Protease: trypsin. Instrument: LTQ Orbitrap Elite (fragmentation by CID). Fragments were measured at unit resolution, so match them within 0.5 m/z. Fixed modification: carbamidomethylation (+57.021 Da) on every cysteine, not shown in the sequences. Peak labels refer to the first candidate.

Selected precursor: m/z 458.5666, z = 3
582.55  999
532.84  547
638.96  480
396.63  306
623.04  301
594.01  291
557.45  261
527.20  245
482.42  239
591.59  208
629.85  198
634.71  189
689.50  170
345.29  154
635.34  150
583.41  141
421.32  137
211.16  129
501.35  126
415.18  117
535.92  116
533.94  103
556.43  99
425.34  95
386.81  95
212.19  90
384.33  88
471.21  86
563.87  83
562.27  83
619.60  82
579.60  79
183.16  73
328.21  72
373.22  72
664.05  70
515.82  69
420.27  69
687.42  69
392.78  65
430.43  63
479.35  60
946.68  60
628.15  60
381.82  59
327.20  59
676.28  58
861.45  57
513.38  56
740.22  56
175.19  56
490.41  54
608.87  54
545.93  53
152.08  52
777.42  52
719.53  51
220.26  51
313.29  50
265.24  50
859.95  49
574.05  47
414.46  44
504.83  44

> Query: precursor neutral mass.
Multiplying (m/z − 1.00728) by 3 gives a neutral mass of 1372.678 Da.

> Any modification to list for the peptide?
Modifications to report: none.

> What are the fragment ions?
175.19 = y(1)+, 425.34 = y(6)++, 482.42 = y(7)++, 532.84 = y(8)++, 582.55 = y(9)++, 638.96 = y(10)++, 211.16 = b(2)+, 629.85 = y(10)-H2O++, 527.20 = b(9)-H2O++, 183.16 = a(2)+

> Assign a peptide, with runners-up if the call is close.
PLVTNEECQKR
Match confidence: firm

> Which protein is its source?
Coagulation factor XI (F11, P03951), residues 538 to 548 (not unique: other genes encoding it, 1).

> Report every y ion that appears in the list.
y1, y6, y7, y8, y9 and y10.

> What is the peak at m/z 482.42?
m/z 482.42 is identified as y(7)++, representing the last 7 residues (NEECQKR), charge 2+.